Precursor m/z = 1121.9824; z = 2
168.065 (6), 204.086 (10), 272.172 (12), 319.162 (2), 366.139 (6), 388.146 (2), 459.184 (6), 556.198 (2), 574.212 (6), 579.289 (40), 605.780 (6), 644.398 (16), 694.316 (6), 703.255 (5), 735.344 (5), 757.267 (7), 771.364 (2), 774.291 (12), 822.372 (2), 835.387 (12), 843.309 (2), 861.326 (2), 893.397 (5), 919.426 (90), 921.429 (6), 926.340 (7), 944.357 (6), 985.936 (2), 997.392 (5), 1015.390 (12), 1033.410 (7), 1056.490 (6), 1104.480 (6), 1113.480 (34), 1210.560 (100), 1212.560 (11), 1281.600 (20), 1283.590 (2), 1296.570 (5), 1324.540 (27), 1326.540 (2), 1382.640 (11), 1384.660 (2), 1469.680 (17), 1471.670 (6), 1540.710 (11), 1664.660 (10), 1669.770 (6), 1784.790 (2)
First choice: SGENADEASTAPGHPQDGSYPR 99%
Modifications: none
Calculated monoisotopic mass: 2241.9523 Da
Precursor mass error: -0.9 ppm
Explained intensity: 81%
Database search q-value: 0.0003
Organism: Mus musculus
Termini: one end was not made by the enzyme
Residues the ladder does not order: S1-N4, P12-G13, G18-Y20, P21-R22
Peak annotations:
272.172 → y2
579.289 → y5
694.316 → y6
822.372 → y7
919.426 → y8
1056.490 → y9
1210.560 → y11
605.780 → y11^2+
1281.600 → y12
1382.640 → y13
1469.680 → y14
735.344 → y14^2+
1540.710 → y15
1669.770 → y16
835.387 → y16^2+
1784.790 → y17
388.146 → b4
459.184 → b5
574.212 → b6
703.255 → b7
774.291 → b8
861.326 → b9
1033.410 → b11
1324.540 → b14
556.198 → b6-18
757.267 → b8-17
843.309 → b9-18
944.357 → b10-18
1015.390 → b11-18
1113.480 → prec-17^2+

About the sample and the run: The biological material was derived from Mus musculus. Sample details: material: brain. The digesting enzyme was trypsin. Instrument of acquisition: Q Exactive.